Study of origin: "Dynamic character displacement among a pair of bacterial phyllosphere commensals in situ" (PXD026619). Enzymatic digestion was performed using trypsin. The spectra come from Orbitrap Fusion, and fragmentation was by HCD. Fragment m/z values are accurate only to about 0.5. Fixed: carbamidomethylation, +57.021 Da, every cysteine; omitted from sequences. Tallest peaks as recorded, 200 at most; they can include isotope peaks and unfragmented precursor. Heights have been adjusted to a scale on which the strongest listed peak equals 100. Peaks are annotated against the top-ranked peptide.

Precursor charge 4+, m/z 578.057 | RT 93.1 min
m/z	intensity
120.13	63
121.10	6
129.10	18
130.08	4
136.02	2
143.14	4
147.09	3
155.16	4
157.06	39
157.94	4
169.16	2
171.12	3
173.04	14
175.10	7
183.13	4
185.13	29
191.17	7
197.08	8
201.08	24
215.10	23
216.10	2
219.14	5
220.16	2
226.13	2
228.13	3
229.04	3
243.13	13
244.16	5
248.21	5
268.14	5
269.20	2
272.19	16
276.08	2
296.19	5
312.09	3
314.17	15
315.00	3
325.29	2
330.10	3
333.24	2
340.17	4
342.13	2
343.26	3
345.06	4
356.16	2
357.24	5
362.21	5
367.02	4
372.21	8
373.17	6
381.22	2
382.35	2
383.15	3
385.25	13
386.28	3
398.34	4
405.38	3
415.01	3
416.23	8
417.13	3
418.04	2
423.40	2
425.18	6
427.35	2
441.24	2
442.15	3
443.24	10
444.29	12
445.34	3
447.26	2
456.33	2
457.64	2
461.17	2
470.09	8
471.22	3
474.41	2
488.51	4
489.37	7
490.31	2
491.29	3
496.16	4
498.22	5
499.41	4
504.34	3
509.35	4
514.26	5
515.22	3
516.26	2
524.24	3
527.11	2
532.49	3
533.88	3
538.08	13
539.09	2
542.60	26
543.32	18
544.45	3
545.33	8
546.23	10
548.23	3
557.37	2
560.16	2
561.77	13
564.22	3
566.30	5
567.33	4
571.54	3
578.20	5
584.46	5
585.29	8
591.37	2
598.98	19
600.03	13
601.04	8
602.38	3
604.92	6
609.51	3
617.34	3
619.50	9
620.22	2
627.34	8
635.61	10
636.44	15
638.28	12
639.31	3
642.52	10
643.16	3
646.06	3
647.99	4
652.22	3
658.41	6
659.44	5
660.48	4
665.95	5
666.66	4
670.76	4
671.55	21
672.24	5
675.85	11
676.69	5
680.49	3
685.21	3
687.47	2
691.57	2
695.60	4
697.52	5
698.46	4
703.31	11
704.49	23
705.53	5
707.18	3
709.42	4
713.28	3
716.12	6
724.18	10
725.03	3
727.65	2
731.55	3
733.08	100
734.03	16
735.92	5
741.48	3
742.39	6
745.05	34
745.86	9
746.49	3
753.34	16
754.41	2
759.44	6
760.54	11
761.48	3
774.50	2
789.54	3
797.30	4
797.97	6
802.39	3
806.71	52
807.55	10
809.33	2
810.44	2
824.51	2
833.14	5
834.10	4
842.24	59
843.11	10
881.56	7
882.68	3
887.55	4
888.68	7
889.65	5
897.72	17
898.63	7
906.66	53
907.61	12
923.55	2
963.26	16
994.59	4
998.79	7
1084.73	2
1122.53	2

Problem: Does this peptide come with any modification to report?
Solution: No modification to report.

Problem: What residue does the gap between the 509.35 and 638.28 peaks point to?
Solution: Delta = 128.93; match: glutamate (E) (residue mass 129.04).

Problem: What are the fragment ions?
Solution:
m/z 120.13: immonium F
m/z 129.10: y1-H2O
m/z 147.09: y1
m/z 157.06: a2
m/z 185.13: b2
m/z 248.21: y2
m/z 314.17: b3
m/z 362.21: y3
m/z 385.25: b4
m/z 386.28: b4 isotope
m/z 509.35: y4
m/z 538.08: y14+++
m/z 561.77: y9++ or y15+++
m/z 619.50: y10++
m/z 627.34: b6
m/z 638.28: y5
m/z 639.31: y5 isotope
m/z 642.52: y17+++
m/z 675.85: y11++
m/z 704.49: y12++
m/z 733.08: y13++
m/z 753.34: y6
m/z 754.41: y6 isotope
m/z 806.71: y14++
m/z 842.24: y15++
m/z 906.66: y16++
m/z 963.26: y17++
m/z 994.59: y8

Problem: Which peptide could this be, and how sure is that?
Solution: LAEAIEAFGGLDKLKDEFNTK, 99%